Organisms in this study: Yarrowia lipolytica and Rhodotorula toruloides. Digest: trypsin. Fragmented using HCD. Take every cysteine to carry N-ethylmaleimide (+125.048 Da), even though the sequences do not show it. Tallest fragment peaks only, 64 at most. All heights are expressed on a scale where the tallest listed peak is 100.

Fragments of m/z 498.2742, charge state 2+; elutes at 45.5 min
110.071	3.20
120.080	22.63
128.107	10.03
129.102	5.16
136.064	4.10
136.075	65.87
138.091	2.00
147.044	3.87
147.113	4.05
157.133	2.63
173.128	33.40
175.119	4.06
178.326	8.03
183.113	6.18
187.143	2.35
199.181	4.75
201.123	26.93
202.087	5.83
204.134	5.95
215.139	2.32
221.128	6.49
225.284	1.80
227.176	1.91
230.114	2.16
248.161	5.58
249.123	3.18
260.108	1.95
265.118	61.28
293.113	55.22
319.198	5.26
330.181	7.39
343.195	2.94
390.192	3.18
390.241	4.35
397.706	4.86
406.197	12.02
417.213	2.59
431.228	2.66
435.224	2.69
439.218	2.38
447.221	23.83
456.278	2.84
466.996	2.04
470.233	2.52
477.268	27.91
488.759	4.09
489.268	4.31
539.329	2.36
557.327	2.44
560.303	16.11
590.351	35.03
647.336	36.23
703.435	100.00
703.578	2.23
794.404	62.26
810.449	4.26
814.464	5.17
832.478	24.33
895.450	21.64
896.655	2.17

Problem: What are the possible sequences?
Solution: YELLSAATK
P(correct): 0.99
Competing matches: n/a

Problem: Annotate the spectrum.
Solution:
y1 +K 147.113
y2 +T 248.161
y3 +A 319.198
y5 +SA 477.268
y6 +L 590.351
y7 +L 703.435
y8 +E 832.478
b2 +YE 293.113
b3 +L 406.197
y1-H2O 129.102
y8-H2O 814.464
a2 265.118
parent-H2O++ 489.268
LL-CO internal 199.181
LL internal 227.176
SAA internal 230.114
LSAA internal 343.195
immonium Y 136.075
Likely also present: VTFSIGGEGK (2+), giving b2 201.123, y2 204.134, b4 435.224, y5 447.221, y6 560.303, y7 647.336, y8 794.404, y9 895.450